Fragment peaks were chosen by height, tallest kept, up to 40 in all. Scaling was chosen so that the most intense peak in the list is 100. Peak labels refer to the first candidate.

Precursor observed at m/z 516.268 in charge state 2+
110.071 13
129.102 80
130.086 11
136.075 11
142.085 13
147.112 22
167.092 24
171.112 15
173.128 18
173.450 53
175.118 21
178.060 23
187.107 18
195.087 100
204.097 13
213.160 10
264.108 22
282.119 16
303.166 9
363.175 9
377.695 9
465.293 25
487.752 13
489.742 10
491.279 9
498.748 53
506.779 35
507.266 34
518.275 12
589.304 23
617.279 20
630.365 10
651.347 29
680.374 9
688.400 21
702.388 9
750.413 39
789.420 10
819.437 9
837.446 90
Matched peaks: imm(H) = 110.071; a2 = 167.092; y1 = 175.118; int. SV = 187.107; b2 = 195.087; b3-H2O = 264.108; b3 = 282.119; b4-H2O = 363.175; y8²⁺ = 487.752; p-H2O²⁺ = 507.266; y5 = 651.347; y6 = 750.413; y7-H2O = 819.437; y7 = 837.446
Best match: GHSVTVFER
P(correct): 99%
Runners-up: none found
Calculated monoisotopic mass: 1030.5196 Da; Intensity explained: 45%; Cleavages seen: 5 of 8; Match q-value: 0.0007; Residues the ladder does not order: T5-E8

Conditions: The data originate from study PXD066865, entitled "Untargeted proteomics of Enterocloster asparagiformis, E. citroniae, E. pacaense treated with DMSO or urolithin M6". Sample details: material: cell lysate; treatment: vehicle (DMSO); time: 4 h. Enzyme used for proteolysis: trypsin. Instrument of acquisition: Orbitrap Fusion.